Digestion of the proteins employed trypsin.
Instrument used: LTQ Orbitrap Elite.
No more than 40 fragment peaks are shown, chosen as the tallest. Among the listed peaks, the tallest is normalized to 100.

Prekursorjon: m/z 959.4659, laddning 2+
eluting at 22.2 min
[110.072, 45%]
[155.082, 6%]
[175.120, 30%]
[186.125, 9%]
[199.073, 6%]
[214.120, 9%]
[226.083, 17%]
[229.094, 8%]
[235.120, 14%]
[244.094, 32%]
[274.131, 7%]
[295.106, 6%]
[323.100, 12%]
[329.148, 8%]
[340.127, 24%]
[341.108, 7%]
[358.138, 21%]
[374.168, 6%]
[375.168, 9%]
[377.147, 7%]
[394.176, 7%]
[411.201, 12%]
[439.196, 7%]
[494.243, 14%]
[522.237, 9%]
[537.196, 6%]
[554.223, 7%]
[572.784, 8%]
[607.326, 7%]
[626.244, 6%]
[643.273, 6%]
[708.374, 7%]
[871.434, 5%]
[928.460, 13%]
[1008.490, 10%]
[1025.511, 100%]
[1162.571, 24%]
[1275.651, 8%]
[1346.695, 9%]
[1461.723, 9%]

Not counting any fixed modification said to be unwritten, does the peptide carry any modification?
No, none to report.

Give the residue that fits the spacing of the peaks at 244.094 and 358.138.
The residue mass of asparagine (N) is 114.043, which matches the gap of 114.044.

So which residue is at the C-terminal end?
Arginine, R.

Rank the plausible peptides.
ENNVDAIHPGYGFLSER [very high]

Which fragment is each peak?
y9 = 1025.511, immonium H = 110.072, b2 = 244.094, y1 = 175.120, y10 = 1162.571, b3-H2O = 340.127, b3 = 358.138, b2-H2O = 226.083, int(HP) = 235.120, y8 = 928.460, y9-NH3 = 1008.490, int(PGYGF) = 522.237, y12 = 1346.695, int(PGYG) = 375.168, int(NV) = 214.120, int(NV-CO) = 186.125, y13 = 1461.723, y10-H2O++ = 572.784, int(NVD) = 329.148, y11 = 1275.651, int(NN) = 229.094, b5-H2O = 554.223, b4-H2O = 439.196, y6 = 708.374, b3-NH3 = 341.108, int(PG) = 155.082, b6-NH3 = 626.244, y3-NH3 = 374.168, b6 = 643.273, y7 = 871.434

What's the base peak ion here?
Ion: y9. m/z: 1025.511. Corresponds to the last 9 residues (PGYGFLSER), charge 1+.